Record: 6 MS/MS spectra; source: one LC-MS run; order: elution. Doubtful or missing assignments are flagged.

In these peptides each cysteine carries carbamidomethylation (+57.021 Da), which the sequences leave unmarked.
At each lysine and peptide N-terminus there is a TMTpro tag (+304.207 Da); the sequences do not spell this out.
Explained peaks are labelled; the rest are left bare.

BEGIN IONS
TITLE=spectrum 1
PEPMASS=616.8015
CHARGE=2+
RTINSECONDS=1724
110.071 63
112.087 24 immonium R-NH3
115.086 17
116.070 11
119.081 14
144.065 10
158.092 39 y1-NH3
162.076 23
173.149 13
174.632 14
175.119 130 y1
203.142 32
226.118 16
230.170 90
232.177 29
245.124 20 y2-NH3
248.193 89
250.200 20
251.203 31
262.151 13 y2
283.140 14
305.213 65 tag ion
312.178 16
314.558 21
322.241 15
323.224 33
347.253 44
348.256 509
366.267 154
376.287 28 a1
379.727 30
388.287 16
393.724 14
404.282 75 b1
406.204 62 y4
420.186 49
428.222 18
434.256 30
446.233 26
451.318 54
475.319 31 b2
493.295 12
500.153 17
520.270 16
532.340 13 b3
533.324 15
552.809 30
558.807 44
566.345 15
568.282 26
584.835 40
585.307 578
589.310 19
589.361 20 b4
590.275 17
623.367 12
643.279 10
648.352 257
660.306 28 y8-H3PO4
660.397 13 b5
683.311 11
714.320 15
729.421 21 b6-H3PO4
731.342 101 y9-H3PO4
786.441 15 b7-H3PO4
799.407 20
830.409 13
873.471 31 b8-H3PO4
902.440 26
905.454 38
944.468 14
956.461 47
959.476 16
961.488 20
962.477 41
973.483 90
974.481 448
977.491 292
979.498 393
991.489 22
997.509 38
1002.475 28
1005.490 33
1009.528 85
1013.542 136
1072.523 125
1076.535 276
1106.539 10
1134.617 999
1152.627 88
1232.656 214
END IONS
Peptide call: VAGGAS[Phospho]GSSR (highly likely, 90%)
PTMs: phosphorylation on S6; Molecular formula: C40[13C]7H83N14[15N]2O20P; Calculated monoisotopic mass: 1231.5883 Da; Precursor mass error: +0.1 ppm; Backbone bonds with an ion: 8 of 9; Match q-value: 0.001

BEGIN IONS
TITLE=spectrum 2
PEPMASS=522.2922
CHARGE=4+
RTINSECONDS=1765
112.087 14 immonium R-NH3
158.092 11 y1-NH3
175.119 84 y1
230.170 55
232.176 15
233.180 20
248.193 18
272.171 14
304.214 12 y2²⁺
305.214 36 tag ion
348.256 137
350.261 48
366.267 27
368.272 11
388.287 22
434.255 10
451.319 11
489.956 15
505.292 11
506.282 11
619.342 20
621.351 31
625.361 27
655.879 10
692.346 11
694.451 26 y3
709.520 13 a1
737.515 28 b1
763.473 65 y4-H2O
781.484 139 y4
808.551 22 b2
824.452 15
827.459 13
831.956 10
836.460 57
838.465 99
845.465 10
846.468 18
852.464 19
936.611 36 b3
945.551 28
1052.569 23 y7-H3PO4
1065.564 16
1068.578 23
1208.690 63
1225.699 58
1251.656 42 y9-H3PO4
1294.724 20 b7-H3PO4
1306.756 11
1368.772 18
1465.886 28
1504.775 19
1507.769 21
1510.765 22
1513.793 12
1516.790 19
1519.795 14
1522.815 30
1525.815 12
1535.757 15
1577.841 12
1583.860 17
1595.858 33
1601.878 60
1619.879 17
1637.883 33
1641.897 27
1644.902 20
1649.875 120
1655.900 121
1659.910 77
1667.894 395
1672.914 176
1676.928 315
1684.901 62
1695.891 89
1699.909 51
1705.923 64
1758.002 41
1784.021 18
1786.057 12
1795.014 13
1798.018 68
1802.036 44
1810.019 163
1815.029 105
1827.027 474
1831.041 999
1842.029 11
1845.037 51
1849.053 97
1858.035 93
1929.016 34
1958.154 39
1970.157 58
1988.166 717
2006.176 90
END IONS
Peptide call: KAQS[Phospho]SDSSKR (about even, 45%); KAQSS[Phospho]DSSKR (about even, 40%)
Source protein: Vacuolar protein sorting-associated protein 51 homolog (Vps51, A6HZC7); Species: Rattus norvegicus

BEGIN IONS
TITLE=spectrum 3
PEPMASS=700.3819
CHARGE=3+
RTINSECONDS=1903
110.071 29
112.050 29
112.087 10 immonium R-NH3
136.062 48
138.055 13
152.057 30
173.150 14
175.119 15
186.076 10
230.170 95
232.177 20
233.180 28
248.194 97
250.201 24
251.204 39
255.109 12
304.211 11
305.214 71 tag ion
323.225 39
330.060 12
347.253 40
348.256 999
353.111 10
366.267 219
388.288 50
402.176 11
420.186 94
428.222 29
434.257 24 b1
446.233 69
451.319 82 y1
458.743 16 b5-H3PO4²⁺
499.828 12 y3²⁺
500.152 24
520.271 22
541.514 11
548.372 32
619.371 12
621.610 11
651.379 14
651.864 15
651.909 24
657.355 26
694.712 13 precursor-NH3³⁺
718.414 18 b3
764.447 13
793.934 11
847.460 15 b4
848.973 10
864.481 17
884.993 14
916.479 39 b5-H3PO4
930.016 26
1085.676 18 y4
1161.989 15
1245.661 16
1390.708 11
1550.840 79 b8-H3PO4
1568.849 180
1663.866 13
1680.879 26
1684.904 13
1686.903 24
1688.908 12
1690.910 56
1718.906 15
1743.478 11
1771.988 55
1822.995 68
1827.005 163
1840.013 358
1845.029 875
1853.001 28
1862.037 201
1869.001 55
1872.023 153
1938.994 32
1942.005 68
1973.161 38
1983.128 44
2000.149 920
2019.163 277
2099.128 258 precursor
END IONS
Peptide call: EQRES[Phospho]SKDK (highly likely, 90%)
PTMs: phosphorylation on S5; Molecular formula: C67[13C]21H151N18[15N]6O31P; Calculated monoisotopic mass: 2098.1241 Da; Precursor mass error: -0.1 ppm; Backbone bonds with an ion: 6 of 8; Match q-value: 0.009; Source protein: Monocarboxylate transporter 8 (SLC16A2, Q8K1P8); Species: Rattus norvegicus

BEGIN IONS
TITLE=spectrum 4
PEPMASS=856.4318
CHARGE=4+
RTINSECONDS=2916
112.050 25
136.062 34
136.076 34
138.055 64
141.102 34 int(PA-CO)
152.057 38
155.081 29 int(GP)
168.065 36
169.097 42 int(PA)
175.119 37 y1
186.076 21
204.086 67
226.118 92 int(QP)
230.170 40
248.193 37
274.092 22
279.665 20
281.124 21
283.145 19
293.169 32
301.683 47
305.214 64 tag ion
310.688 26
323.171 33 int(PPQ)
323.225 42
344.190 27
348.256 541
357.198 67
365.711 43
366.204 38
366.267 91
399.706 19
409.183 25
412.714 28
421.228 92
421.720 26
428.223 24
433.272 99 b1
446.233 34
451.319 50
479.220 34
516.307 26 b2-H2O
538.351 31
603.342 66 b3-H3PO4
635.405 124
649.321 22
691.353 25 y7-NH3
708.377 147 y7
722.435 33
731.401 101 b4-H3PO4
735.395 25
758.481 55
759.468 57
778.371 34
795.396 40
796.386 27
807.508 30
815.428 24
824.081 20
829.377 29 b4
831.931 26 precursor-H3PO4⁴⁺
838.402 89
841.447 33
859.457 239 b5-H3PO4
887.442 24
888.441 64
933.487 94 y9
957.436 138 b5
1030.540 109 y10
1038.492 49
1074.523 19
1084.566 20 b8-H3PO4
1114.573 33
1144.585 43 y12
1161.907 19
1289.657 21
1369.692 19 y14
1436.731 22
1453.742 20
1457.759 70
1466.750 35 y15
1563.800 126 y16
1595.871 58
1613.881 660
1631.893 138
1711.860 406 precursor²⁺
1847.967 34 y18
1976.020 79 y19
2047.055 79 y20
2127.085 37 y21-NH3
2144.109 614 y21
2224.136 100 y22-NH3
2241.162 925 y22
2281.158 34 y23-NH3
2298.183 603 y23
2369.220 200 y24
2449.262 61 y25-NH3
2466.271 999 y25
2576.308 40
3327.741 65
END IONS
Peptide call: QTS[Phospho]QQPAGPPAQQRPPPQGGPPQPGPGPQR (about even, 55%); QT[Phospho]SQQPAGPPAQQRPPPQGGPPQPGPGPQR (about even, 45%)
Source protein: Synapsin-1 (Syn1, P09951); Species: Rattus norvegicus

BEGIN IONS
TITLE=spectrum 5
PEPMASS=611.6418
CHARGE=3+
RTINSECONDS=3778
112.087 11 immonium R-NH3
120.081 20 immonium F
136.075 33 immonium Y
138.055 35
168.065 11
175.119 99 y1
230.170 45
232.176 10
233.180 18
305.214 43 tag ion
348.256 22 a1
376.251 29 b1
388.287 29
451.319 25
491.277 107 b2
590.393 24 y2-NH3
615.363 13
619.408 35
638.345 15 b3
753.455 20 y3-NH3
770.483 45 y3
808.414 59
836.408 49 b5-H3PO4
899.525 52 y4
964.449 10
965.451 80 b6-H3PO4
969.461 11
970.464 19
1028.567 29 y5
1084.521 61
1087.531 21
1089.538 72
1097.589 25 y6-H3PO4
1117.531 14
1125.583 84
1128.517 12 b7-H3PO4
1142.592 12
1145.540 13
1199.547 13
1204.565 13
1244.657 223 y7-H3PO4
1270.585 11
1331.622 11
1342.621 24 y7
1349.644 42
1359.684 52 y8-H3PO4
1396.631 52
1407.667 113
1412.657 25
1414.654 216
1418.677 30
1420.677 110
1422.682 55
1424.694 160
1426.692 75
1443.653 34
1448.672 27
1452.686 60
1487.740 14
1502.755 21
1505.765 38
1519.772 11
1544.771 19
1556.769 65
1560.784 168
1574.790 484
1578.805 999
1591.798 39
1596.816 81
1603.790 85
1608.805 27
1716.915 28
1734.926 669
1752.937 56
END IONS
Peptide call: ADFS[Phospho]EEYKR (almost certain, 99%)
PTMs: phosphorylation on S4; Molecular formula: C66[13C]14H124N15[15N]4O27P; Calculated monoisotopic mass: 1831.9003 Da; Precursor mass error: +1.8 ppm; Backbone bonds with an ion: 7 of 8; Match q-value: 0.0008; Source protein: 2',3'-cyclic-nucleotide 3'-phosphodiesterase (Cnp, P13233); Species: Rattus norvegicus

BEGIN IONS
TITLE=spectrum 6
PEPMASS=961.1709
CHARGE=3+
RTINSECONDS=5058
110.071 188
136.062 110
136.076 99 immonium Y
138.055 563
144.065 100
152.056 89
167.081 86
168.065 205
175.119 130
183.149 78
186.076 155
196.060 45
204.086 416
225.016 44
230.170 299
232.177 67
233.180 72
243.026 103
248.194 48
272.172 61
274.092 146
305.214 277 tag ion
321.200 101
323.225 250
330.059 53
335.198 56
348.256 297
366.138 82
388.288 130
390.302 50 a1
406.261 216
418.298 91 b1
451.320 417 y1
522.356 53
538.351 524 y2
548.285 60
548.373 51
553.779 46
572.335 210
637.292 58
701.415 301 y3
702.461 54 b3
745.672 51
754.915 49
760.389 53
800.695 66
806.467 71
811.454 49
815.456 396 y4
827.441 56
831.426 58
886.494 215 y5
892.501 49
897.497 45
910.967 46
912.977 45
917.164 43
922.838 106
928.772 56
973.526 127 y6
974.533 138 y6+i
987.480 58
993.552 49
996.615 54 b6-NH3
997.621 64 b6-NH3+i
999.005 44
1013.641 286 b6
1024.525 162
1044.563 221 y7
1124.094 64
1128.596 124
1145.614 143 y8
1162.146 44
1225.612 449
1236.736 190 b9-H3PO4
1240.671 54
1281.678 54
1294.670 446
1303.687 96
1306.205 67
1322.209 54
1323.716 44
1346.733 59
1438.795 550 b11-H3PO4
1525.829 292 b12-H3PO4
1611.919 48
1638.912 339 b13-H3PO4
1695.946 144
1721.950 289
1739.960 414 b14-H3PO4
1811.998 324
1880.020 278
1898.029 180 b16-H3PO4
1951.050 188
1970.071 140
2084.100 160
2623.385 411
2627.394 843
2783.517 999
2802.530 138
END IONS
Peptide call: LQRPLTPGS[Phospho]SDSLTASANYSK (about even, 55%); LQRPLTPGSS[Phospho]DSLTASANYSK (less likely, 30%); LQRPLTPGSSDS[Phospho]LTASANYSK (less likely, 10%)
Source protein: Triple functional domain protein (Trio, F1M0Z1); Species: Rattus norvegicus

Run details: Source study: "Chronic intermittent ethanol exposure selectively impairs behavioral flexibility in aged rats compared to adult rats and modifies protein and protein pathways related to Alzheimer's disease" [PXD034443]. Source species: Rattus norvegicus. Conditions of this sample: material: hippocampus; time: aged (70 weeks old at start); extract: phosphopeptide enrichment; tmt mix: ethanol gavage and water gavage rats; fraction: 5. The protease here was trypsin. Data were collected on Q Exactive HF.